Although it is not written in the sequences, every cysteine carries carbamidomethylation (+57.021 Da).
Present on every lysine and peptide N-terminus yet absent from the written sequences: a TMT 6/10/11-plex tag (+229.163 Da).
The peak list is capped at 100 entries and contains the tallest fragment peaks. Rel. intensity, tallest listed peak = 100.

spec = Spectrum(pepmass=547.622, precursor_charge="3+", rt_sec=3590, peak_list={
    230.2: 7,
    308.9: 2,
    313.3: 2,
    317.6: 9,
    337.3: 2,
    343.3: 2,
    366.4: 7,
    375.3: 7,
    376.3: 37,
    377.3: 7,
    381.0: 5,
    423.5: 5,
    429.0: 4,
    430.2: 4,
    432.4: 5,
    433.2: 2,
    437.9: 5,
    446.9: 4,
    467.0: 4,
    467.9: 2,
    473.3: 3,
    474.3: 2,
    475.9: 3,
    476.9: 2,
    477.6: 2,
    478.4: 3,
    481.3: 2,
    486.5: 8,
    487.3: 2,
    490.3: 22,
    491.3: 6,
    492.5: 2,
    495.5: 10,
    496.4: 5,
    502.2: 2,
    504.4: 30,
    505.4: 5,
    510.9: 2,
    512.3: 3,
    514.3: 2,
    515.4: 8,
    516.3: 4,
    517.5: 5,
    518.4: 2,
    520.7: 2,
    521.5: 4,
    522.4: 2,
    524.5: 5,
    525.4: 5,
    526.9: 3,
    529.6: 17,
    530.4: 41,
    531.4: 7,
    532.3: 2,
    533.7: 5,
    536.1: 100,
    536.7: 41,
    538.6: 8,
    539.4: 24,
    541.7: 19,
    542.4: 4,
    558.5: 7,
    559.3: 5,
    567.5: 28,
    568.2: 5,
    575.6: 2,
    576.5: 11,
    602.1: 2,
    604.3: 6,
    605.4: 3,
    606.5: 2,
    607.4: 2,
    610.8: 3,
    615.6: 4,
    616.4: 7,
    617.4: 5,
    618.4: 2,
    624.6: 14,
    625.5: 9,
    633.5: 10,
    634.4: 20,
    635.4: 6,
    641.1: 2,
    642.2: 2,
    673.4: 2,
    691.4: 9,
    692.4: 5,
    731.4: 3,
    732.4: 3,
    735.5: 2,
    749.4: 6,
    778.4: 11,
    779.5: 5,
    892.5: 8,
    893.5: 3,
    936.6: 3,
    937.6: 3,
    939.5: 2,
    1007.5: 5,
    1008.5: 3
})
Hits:
  LSSSSSNDSGNK [0.99]
Monoisotopic mass: 1639.8419 Da
Cleavages seen: 8 of 11
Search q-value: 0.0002
Protein match: Neuroblast differentiation-associated protein AHNAK (AHNAK, Q09666)
Organism: Homo sapiens
Residues whose order the peaks leave open: S9-G10
Assignments:
317.6 y4^2
343.3 b1
376.3 y1
377.3 y1 13C
473.3 y2-17
490.3 y2
491.3 y2 13C
495.5 b8-18^2
504.4 b8^2
530.4 y3-17
531.4 y3-17 13C
541.7 parent-18^3
567.5 b10-18^2
576.5 b10^2
604.3 b4
605.4 b4 13C
616.4 y4-18
633.5 b11^2
634.4 y4
635.4 y4 13C
691.4 b5
692.4 b5 13C
731.4 y5-18
732.4 y5-17
749.4 y5
778.4 b6
779.5 b6 13C
892.5 b7
893.5 b7 13C
1007.5 b8
1008.5 b8 13C

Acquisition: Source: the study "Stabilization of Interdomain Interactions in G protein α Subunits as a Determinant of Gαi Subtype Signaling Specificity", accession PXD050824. In terms of species, the sample is from Homo sapiens. On-bead tryptic digestion of proximity-labeled proteins, TMT 11-plex labeling, high-pH reversed-phase fractionation into eight fractions; nanoLC C18 50 cm, Orbitrap Fusion with multinotch SPS-MS3 quantitation. The proteins were cleaved with trypsin. MS instrument: Orbitrap Fusion | fragmentation: CID. The fragment scans are low resolution (about ±0.5 m/z).